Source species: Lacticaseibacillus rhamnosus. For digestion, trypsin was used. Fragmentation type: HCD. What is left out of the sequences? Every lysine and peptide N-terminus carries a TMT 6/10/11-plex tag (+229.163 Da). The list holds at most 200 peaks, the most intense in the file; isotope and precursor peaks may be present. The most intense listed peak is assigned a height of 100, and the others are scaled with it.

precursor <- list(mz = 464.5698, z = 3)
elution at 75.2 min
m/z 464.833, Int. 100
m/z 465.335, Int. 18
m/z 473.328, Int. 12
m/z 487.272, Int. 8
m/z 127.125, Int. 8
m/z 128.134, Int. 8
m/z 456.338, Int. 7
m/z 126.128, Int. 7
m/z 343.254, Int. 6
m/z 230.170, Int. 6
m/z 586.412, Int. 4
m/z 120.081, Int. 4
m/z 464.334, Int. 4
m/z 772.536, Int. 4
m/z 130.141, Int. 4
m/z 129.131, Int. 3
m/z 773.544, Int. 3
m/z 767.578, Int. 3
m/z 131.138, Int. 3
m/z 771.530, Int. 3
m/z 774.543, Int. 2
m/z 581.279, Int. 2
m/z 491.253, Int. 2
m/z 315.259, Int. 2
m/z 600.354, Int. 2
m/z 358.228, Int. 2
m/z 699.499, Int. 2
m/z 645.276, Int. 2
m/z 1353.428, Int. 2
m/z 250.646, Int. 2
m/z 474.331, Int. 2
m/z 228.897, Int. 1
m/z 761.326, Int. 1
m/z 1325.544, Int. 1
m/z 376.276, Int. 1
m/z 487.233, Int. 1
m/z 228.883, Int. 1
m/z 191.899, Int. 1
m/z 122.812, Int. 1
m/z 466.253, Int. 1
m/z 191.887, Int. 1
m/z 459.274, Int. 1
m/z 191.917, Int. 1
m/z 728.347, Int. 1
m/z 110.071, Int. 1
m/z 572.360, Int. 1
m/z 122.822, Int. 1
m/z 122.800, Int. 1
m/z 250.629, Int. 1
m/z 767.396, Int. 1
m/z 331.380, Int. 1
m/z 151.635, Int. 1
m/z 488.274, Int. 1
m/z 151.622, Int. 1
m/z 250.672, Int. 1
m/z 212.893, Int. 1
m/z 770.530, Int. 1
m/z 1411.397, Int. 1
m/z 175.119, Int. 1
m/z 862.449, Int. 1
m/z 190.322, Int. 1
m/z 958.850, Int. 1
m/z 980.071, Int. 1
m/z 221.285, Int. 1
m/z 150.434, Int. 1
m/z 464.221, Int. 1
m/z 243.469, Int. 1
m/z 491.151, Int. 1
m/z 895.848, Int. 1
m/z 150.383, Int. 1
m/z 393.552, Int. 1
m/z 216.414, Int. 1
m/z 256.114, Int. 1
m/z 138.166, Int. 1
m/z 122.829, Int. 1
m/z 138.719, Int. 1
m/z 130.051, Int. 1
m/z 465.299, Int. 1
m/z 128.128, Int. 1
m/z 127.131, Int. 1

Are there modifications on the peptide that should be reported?
Yes, namely oxidation on M7.

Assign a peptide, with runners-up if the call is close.
QEIFDAM(+15.99)HR
Match confidence: 99%

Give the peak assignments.
110.071	immonium H
120.081	immonium F
126.128	reporter ion
127.125	reporter ion
127.131	reporter ion
128.128	reporter ion
128.134	reporter ion
129.131	reporter ion
130.141	reporter ion
131.138	reporter ion
175.119	y1
230.170	tag ion
358.228	b1
459.274	a2
466.253	y4-CH4SO
487.272	b2
488.274	b2 iso1
572.360	a3
581.279	y5-CH4SO
600.354	b3
645.276	y5
728.347	y6-CH4SO
862.449	b5

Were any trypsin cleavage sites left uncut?
None.

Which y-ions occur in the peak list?
y1 and y5.

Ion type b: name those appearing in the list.
b1, b2, b3 and b5.